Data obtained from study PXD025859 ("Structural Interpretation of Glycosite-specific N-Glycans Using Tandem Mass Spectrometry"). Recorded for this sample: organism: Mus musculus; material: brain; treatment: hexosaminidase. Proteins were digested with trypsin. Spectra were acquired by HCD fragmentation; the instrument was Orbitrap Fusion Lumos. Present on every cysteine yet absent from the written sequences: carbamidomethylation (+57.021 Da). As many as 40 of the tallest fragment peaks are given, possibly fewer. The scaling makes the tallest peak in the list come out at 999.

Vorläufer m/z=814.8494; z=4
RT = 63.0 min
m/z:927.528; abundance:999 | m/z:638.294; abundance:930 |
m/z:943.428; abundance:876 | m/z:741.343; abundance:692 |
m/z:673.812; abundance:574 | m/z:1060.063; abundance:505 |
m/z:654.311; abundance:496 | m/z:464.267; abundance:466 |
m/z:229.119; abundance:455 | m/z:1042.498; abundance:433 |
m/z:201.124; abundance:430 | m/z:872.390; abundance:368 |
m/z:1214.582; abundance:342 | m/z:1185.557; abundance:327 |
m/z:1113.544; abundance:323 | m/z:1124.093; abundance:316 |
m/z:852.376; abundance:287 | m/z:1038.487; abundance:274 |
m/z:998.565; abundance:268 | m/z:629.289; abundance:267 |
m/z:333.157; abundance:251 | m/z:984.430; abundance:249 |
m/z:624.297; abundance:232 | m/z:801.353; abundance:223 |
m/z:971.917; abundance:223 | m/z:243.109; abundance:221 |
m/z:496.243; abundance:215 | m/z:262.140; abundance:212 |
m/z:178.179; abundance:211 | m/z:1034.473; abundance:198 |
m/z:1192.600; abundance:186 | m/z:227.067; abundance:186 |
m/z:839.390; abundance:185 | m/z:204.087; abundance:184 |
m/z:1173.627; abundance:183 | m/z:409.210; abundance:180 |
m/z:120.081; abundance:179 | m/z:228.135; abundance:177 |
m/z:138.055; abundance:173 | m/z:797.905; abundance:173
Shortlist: unidentified